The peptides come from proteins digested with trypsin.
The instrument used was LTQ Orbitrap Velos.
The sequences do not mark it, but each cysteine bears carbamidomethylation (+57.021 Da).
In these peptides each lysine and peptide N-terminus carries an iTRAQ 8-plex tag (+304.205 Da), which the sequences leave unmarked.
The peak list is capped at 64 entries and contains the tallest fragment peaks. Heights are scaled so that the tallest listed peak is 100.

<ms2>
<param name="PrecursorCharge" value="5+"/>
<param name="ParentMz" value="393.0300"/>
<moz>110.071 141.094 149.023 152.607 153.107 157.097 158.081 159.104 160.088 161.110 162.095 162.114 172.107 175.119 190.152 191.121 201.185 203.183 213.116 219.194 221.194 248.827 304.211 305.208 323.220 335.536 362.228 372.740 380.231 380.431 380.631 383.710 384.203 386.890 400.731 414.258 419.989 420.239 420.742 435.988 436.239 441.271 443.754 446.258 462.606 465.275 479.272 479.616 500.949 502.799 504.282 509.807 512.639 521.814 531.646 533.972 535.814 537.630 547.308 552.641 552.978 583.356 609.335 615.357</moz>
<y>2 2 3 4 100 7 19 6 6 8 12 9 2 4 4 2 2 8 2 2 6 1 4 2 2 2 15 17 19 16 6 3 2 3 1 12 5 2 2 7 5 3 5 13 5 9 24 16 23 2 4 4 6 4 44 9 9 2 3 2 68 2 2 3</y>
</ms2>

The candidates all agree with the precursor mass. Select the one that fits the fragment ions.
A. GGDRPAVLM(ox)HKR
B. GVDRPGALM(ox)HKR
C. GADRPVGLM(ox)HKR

GVDRPGALM(ox)HKR, option B. b and y ion matches: 12 for A, 16 for B and 12 for C.

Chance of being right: 99%
Fragment assignments:
* 479.272 = b7^2
* 500.949 = y10^3
* 380.231 = p-CH4SO^5
* 372.740 = y3^2
* 380.431 = p-CH4SO^5 isotope
* 362.228 = b1
* 446.258 = y4^2
* 414.258 = y4-CH4SO^2
* 533.972 = y11^3
* 535.814 = b8^2
* 380.631 = p-CH4SO^5 2nd isotope
* 443.754 = b6^2
* 462.606 = y9^3
* 304.211 = y2^2
* 175.119 = y1
* 615.357 = y8^2
* 609.335 = b9^2
* 110.071 = H immonium
* 502.799 = y5^2
* 335.536 = y5^3
* 583.356 = y8-CH4SO^2
* 248.827 = y3^3